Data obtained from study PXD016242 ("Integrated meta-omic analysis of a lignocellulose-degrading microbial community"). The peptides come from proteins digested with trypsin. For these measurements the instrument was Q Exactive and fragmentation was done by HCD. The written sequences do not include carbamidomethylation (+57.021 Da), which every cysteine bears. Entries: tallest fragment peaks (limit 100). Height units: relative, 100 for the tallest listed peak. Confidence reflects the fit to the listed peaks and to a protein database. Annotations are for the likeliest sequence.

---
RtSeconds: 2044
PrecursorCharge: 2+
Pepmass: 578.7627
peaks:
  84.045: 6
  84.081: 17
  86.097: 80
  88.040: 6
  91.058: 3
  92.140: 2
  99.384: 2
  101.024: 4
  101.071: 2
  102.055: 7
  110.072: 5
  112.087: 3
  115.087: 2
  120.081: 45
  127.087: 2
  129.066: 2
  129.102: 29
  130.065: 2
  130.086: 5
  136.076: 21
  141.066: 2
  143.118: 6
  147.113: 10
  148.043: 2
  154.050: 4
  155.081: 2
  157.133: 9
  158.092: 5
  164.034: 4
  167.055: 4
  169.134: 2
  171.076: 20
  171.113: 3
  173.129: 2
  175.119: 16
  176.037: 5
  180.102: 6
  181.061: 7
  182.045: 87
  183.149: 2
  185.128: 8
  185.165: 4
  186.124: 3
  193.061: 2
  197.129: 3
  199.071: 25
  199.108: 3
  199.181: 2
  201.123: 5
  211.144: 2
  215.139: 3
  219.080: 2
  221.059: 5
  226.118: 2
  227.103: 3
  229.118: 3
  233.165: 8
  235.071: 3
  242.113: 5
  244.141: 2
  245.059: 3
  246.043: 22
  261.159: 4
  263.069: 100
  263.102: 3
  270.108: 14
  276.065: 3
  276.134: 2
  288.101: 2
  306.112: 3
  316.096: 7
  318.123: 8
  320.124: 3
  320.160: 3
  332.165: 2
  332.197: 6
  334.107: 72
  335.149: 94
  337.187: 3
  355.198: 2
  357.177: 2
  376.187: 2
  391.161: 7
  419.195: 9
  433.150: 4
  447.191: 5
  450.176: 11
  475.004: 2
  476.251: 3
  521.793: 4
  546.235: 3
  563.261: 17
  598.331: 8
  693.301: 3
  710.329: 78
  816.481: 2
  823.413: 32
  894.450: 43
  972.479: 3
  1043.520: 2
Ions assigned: 86.10 = imm(L/I), 88.04 = a1, 112.09 = imm(R-17), 120.08 = imm(F), 157.13 = internal AI-28, 158.09 = y1-17, 175.12 = y1, 185.13 = internal AI, 199.07 = b2-64, 201.12 = internal LD-28, 219.08 = internal M[Oxidation]A, 229.12 = internal LD, 233.17 = internal IF-28, 235.07 = a2, 245.06 = b2-18, 261.16 = internal IF, 263.07 = b2, 270.11 = b3-64, 276.07 = internal DC, 306.11 = a3, 316.10 = b3-18, 318.12 = y2-17, 332.17 = internal M[Oxidation]AI, 332.20 = internal AIF, 334.11 = b3, 335.15 = y2, 376.19 = internal FLD, 419.20 = a4, 433.15 = y3-17, 447.19 = b4, 450.18 = y3, 546.24 = y4-17, 563.26 = y4, 693.30 = y5-17, 710.33 = y5, 823.41 = y6, 894.45 = y7
Best hit: DM[Oxidation]AIFLDCR
Probability correct: 99%
Close rivals: none close
PTMs: oxidation on M2
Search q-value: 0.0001
Measured neutral mass: 1155.511 Da
Order not fixed by the main ion series: D1-M2